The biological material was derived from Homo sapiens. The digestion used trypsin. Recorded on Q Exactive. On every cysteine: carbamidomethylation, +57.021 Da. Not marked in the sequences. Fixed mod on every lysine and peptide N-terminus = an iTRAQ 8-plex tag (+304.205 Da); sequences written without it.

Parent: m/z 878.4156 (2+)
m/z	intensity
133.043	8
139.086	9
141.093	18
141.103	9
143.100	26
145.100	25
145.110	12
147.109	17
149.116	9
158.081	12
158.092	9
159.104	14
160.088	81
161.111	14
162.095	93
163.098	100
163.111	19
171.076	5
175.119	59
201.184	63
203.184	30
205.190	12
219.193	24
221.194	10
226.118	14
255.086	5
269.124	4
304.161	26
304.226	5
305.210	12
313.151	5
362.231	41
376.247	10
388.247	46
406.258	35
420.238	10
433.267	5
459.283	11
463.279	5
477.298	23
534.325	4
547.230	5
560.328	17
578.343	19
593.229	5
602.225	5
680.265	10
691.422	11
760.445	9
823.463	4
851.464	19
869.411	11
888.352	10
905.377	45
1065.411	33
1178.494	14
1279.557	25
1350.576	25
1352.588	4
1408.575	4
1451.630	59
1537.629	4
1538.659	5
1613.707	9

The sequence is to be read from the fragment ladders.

For precursor m/z 878.4156 and charge 2+: neutral mass 1754.817 Da.

From a start of water plus a proton (19.018), the y ions read from the C-terminal end:
y1 175.119: +156.101 = R
y2 304.161: +129.042 = E
y4 593.229: +289.068 = a gap that may be C(+57.02) + E (this step gives no order)
y5 680.265: +87.036 = S
y7 905.377: +225.112 = a gap that may be P + Q (this step gives no order)
y8 1065.411: +160.034 = C(+57.02)
y9 1178.494: +113.083 = L/I
y10 1279.557: +101.063 = T
y11 1350.576: +71.019 = A
Between the last y ion and the whole peptide (MH+): 405.25 = T with the terminal +304.21

b series, N-terminal end first, starting from the mass of a proton (1.007):
b1 406.258: +405.251 = T with the terminal +304.21
b2 477.298: +71.040 = A
b3 578.343: +101.045 = T
b4 691.422: +113.079 = L/I
b5 851.464: +160.042 = C(+57.02)

That gives TATLC{225.112}S{289.068}ER; these steps do not settle the rest. I and L are not distinguished.

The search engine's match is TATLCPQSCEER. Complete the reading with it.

The gap of 225.112 is PQ, calculated 225.111.
The gap of 289.068 is C[Carbamidomethyl]E, calculated 289.073.
Its calculated mass is 1754.823 Da, and the precursor gives 1754.817.

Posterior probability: 0.99
Annotation:
mz,ion
133.043,imm C(cam)
158.092,y1-NH3
175.119,y1
304.161,y2
305.210,intact tag
313.151,internal-PQS
406.258,b1
459.283,b2-H2O
477.298,b2
560.328,b3-H2O
578.343,b3
593.229,y4
602.225,internal-PQSCE
680.265,y5
691.422,b4
823.463,a5
851.464,b5
869.411,parent-H2O^2+
888.352,y7-NH3
905.377,y7
1065.411,y8
1178.494,y9
1279.557,y10
1350.576,y11